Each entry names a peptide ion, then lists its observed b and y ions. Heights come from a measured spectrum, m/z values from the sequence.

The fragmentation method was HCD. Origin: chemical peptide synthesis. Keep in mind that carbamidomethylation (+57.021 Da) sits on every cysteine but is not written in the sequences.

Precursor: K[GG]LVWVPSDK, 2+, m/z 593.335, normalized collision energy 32
147.113 5 y1
262.140 6 y2
321.192 1 b4^2
349.172 6 y3
356.229 10 b2
446.225 100 y4
455.298 21 b3
545.293 16 y5
641.377 6 b4
731.372 21 y6
740.445 13 b5
830.441 32 y7
943.525 8 y8

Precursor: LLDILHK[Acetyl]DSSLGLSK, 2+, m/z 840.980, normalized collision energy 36
147.113 17 y1
227.175 28 b2
234.145 52 y2
342.202 100 b3
347.229 9 y3
404.250 25 y4
455.286 21 b4
495.785 1 b8^2
517.334 7 y5
557.299 22 y10^2
568.370 5 b5
604.366 6 y6
613.841 7 y11^2
670.383 3 y12^2
691.398 14 y7
705.429 15 b6
727.896 3 y13^2
784.438 1 y14^2
806.425 22 y8
875.535 11 b7
976.531 28 y9
990.562 10 b8
1077.594 6 b9
1113.590 32 y10
1164.626 7 b10
1226.674 14 y11
1277.710 2 b11
1334.731 16 b12
1447.816 3 b13
1454.785 3 y13

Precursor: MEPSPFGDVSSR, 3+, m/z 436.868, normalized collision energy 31
175.119 15 y1
224.629 3 y4^2
261.090 25 b2
262.151 2 y2
282.143 3 y5^2
349.183 100 y3
358.143 20 b3
432.714 10 y8^2
445.175 22 b4
448.251 51 y4
542.228 25 b5
563.278 17 y5
620.300 50 y6
689.296 1 b6
746.318 1 b7
767.368 10 y7
861.345 3 b8
864.421 6 y8
951.453 2 y9

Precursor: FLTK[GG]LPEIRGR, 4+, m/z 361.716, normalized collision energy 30
175.119 2 y1
232.140 2 y2
243.145 4 y6^3
251.166 27 y4^2
261.160 7 b2
315.688 5 y5^2
364.214 100 y6^2
395.235 3 y9^3
420.756 40 y7^2
501.326 2 y4
541.825 8 y8^2
592.349 7 y9^2
630.368 2 y5
727.421 5 y6

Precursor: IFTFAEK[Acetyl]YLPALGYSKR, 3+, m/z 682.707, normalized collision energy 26
175.119 2 y1
261.160 30 b2
362.207 12 b3
390.246 2 y3
446.256 29 y8^2
502.798 4 y9^2
553.309 2 y4
584.330 6 y10^2
610.331 16 y5
662.353 2 b11^2
669.382 11 y11^2
723.415 6 y6
733.904 16 y12^2
769.422 37 y13^2
794.452 5 y7
842.956 30 y14^2
879.461 6 b7
891.505 71 y8
893.480 100 y15^2
967.015 22 y16^2
1004.589 11 y9
1042.524 5 b8
1167.652 11 y10

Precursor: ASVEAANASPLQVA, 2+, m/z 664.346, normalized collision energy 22
189.123 100 y2
317.182 39 y3
387.187 19 b4
458.225 27 b5
527.319 63 y5
529.262 40 b6
614.351 29 y6
643.305 29 b7
714.342 33 b8
799.431 23 y8
801.374 56 b9
1011.511 32 b11
1139.569 92 b12

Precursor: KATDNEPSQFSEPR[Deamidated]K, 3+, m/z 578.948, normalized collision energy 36
147.113 24 y1
200.139 7 b2
301.187 9 b3
304.198 5 y2
330.153 5 b6^2
378.680 3 b7^2
382.701 1 y6^2
401.251 96 y3
416.214 19 b4
422.196 6 b8^2
530.257 22 b5
538.772 2 y9^2
559.759 2 b10^2
617.325 37 y5
659.299 100 b6
660.315 26 y11^2
756.352 3 b7
764.394 26 y6
843.384 14 b8
892.452 4 y7
971.443 16 b9
979.484 4 y8